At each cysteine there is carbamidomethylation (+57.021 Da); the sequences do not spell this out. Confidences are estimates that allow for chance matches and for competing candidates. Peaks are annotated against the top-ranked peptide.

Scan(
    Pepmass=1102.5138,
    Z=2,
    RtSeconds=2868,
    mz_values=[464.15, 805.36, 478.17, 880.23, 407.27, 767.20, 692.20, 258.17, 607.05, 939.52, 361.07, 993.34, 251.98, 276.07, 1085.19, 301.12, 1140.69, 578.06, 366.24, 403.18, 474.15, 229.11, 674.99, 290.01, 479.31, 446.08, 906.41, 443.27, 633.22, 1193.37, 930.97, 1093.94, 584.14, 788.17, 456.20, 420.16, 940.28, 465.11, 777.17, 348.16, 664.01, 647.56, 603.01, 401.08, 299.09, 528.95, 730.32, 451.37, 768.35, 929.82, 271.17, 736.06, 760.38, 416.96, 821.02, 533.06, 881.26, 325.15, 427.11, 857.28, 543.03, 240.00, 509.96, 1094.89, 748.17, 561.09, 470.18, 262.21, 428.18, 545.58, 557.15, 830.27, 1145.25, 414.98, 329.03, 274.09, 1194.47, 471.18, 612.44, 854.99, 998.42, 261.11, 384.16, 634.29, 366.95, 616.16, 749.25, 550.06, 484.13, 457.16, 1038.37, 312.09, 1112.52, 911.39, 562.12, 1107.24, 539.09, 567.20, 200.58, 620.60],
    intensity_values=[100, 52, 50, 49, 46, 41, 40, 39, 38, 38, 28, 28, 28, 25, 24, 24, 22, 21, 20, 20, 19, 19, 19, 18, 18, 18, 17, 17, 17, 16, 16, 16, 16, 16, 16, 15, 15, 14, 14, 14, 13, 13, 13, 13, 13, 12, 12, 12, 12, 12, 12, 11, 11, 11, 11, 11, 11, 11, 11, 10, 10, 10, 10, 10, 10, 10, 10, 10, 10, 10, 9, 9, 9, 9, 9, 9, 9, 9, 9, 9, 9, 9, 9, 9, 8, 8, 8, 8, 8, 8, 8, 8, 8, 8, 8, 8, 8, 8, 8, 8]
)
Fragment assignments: 276.07 [y2+], 407.27 [y3+], 478.17 [y4+], 607.05 [y5+], 767.20 [y6+], 880.23 [y7+], 993.34 [y8+], 939.52 [y16++], 464.15 [b3+], 578.06 [b4+], 692.20 [b5+], 805.36 [b6+], 906.41 [b7+], 446.08 [b3-H2O+], 561.09 [b4-NH3+], 788.17 [b6-NH3+], 1193.37 [b10-H2O+], 299.09 [a2+], 550.06 [a4+], 465.11 [b3+ M+1], 479.31 [y4+ M+1], 768.35 [y6+ M+1], 881.26 [y7+ M+1]
Proposed peptides:
- YYHNNLTGTFILCEAMEK, confident, 99%
Mods: only the fixed ones
Molecular formula: C98H146N24O30S2
Calculated mass: 2203.0078 Da
Explained intensity: 41%

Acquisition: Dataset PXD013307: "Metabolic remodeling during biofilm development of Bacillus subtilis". The sample was prepared from Bacillus subtilis subsp. subtilis NCIB 3610 = ATCC 6051 = DSM 10. Proteins were proteolysed with trypsin. Fragmentation mode: HCD. Expect fragment mass errors of up to 0.5 m/z.